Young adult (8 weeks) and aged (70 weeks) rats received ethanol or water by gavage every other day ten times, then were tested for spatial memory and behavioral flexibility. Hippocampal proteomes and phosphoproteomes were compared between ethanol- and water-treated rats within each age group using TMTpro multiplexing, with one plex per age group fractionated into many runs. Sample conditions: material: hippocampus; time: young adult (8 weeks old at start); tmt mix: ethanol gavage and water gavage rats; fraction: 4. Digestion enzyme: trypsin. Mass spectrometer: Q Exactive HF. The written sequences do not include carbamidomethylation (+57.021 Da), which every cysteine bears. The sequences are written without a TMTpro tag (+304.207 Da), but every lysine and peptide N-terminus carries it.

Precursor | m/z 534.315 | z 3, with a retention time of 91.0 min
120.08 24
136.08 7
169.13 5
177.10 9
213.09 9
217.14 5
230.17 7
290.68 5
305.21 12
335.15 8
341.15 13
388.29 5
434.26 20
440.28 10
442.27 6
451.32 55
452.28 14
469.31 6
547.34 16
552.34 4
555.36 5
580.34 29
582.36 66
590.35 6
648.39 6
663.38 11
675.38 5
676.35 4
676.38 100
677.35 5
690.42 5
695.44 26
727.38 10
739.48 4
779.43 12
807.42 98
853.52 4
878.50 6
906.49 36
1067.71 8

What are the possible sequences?
EIEMVIMK
Assignment confidence: firm, 99%
Next best: none

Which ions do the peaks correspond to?
- 676.38: b3
- 807.42: b4
- 582.36: y2
- 451.32: y1
- 906.49: b5
- 695.44: y3
- 434.26: b1
- 547.34: b2
- 305.21: whole tag
- 779.43: a4
- 878.50: a5
- 648.39: a3

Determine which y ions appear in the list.
y1, y2 and y3.